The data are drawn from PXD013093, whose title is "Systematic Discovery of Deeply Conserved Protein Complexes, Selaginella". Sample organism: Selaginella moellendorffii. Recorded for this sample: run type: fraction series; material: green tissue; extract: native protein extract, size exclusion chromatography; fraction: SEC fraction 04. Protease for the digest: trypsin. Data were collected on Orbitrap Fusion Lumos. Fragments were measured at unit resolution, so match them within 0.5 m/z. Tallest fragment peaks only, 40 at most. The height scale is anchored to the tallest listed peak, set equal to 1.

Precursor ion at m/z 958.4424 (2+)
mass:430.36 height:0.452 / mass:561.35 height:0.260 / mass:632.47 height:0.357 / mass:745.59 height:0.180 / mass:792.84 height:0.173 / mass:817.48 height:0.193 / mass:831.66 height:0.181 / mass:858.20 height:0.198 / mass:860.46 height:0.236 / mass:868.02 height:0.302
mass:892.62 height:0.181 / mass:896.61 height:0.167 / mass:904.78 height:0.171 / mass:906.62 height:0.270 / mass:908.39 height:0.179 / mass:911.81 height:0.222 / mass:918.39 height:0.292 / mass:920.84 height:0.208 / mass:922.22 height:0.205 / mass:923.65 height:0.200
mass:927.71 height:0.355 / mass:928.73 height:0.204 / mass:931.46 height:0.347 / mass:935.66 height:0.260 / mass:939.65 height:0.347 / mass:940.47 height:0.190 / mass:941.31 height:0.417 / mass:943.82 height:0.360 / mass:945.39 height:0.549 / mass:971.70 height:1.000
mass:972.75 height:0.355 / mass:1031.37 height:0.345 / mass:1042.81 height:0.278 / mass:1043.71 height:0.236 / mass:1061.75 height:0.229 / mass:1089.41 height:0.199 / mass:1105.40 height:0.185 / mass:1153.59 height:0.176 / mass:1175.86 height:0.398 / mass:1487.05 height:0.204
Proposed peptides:
* ITDEDGNEAPEIAMPTGR | 0.90
Calculated monoisotopic mass: 1914.8629 Da
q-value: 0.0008
Observed mass: 1914.870 Da
Residues whose order the peaks leave open: I1-E8, P10-I12, P15-R18
Peak labels:
mass:430.36 height:0.452 id:y4 / mass:561.35 height:0.260 id:y5 / mass:632.47 height:0.357 id:y6 / mass:745.59 height:0.180 id:y7 or b7 / mass:792.84 height:0.173 id:none / mass:817.48 height:0.193 id:none / mass:831.66 height:0.181 id:none / mass:858.20 height:0.198 id:none / mass:860.46 height:0.236 id:none / mass:868.02 height:0.302 id:none
mass:892.62 height:0.181 id:none / mass:896.61 height:0.167 id:none / mass:904.78 height:0.171 id:none / mass:906.62 height:0.270 id:none / mass:908.39 height:0.179 id:none / mass:911.81 height:0.222 id:none / mass:918.39 height:0.292 id:none / mass:920.84 height:0.208 id:none / mass:922.22 height:0.205 id:none / mass:923.65 height:0.200 id:none
mass:927.71 height:0.355 id:none / mass:928.73 height:0.204 id:none / mass:931.46 height:0.347 id:none / mass:935.66 height:0.260 id:none / mass:939.65 height:0.347 id:none / mass:940.47 height:0.190 id:none / mass:941.31 height:0.417 id:none / mass:943.82 height:0.360 id:none / mass:945.39 height:0.549 id:b9 / mass:971.70 height:1.000 id:y9
mass:972.75 height:0.355 id:y9+i / mass:1031.37 height:0.345 id:none / mass:1042.81 height:0.278 id:y10 / mass:1043.71 height:0.236 id:none / mass:1061.75 height:0.229 id:none / mass:1089.41 height:0.199 id:none / mass:1105.40 height:0.185 id:none / mass:1153.59 height:0.176 id:b11-H2O / mass:1175.86 height:0.398 id:none / mass:1487.05 height:0.204 id:none